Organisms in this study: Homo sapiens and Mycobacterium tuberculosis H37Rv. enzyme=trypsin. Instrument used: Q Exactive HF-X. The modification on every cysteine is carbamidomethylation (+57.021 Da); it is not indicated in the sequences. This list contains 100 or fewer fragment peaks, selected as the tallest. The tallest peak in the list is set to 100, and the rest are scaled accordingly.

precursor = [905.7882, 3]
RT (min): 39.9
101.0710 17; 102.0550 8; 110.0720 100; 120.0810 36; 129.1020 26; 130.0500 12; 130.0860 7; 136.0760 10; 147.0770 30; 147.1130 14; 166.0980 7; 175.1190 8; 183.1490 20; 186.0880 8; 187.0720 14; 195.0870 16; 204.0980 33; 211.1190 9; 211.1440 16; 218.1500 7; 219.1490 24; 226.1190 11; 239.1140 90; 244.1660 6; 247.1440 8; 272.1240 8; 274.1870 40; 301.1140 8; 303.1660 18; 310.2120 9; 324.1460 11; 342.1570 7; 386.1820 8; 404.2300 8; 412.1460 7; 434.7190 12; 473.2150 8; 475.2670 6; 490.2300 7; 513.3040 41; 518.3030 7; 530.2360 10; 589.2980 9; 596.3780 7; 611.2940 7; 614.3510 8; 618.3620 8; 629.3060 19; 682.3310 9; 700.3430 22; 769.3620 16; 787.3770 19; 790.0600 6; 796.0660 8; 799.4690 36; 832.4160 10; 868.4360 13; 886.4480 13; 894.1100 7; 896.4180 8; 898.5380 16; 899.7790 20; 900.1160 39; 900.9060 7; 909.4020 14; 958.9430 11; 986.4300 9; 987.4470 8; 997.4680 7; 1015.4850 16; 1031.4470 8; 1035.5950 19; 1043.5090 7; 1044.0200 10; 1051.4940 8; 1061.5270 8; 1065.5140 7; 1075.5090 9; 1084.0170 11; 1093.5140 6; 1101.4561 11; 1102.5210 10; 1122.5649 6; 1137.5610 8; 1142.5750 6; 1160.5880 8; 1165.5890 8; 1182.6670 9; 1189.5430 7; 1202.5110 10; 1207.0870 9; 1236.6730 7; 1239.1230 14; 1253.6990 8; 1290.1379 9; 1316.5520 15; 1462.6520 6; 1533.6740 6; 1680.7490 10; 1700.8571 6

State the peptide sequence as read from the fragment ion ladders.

The uncharged mass of the precursor at m/z 905.7882 (3+) is 2714.343 Da.

Reading the y ions from the C-terminus, with water plus a proton (19.018) as the start:
y1 147.0770: +128.0592 = Q
y2 204.0980: +57.0210 = G
y3 303.1660: +99.0680 = V
y5 513.3040: +210.1380 = a gap that could be L/I + P
y6 614.3510: +101.0470 = T
y8 799.4690: +185.1180 = a gap that could be G + K
y9 898.5380: +99.0690 = V
y10 1035.5950: +137.0570 = H
y11 1182.6670: +147.0720 = F
y12 1253.6990: +71.0320 = A
y ion 1700.8571: +447.1581 = an unassigned stretch
From the end of the y ladder to the whole peptide (MH+): 1014.49 = an unassigned stretch

From a start of one proton (1.007), the b ions read from the N-terminal end:
b2 239.1140: +238.1067 = a gap that could be H + T
b3 386.1820: +147.0680 = F
b4 473.2150: +87.0330 = S
b5 530.2360: +57.0210 = G
b6 629.3060: +99.0700 = V
b7 700.3430: +71.0370 = A
b8 787.3770: +87.0340 = S
b9 886.4480: +99.0710 = V
b10 1015.4850: +129.0370 = E
b11 1102.5210: +87.0360 = S
b12 1189.5430: +87.0220 = S
b ion 1462.6520: +273.1090 = a gap that could be C(+57.02) + L/I, or S + W
b ion 1533.6740: +71.0220 = A
b ion 1680.7490: +147.0750 = F

Partial sequence: [238.1067]FSGVASVESS[273.1090]AFHV[185.1180]T[210.1380]VGQ.

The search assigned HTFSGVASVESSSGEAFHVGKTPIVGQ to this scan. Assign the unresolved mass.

The gap of 238.1067 is HT, calculated 238.107.
The gap of 273.1090 is SGE, calculated 273.096.
The gap of 185.1180 is GK, calculated 185.116.
The gap of 210.1380 is PI, calculated 210.137.
Peptide mass: 2714.330 Da (calculated).

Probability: 99%
Marked peaks:
- 110.0720: immonium H
- 239.1140: b(2)
- 513.3040: y(5)
- 900.1160: precursor-NH3+++
- 120.0810: immonium F
- 799.4690: y(8)
- 204.0980: y(2)
- 147.0770: y(1)
- 700.3430: b(7)
- 183.1490: PI-CO internal
- 899.7790: precursor-H2O+++
- 629.3060: b(6)
- 787.3770: b(8)
- 1035.5950: y(10)
- 303.1660: y(3)
- 101.0710: immonium Q
- 898.5380: y(9)
- 211.1440: PI internal
- 1015.4850: b(10)
- 769.3620: b(8)-H2O
- 187.0720: y(2)-NH3
- 909.4020: b(18)++
- 1239.1230: y(25)++
- 868.4360: b(9)-H2O
- 886.4480: b(9)
- 434.7190: b(9)-H2O++
- 130.0500: y(1)-NH3
- 958.9430: b(19)++
- 1102.5210: b(11)
- 1044.0200: y(21)++
- 1680.7490: b(17)
- 530.2360: b(5)
- 310.2120: PIV internal
- 211.1190: a(2)
- 682.3310: b(7)-H2O
- 1207.0870: b(24)++
- 1182.6670: y(11)
- 614.3510: y(6)
- 1253.6990: y(12)
- 987.4470: b(20)++
- 473.2150: b(4)
- 386.1820: b(3)
- 1051.4940: b(21)++
- 102.0550: immonium E
- 186.0880: y(2)-H2O
- 1165.5890: y(24)++
- 997.4680: b(10)-H2O
- 518.3030: y(10)++
- 1236.6730: y(12)-NH3
- 1189.5430: b(12)
- 611.2940: b(6)-H2O
- 1533.6740: b(16)
- 1462.6520: b(15)
- 1093.5140: b(22)-NH3++
- 1700.8571: y(17)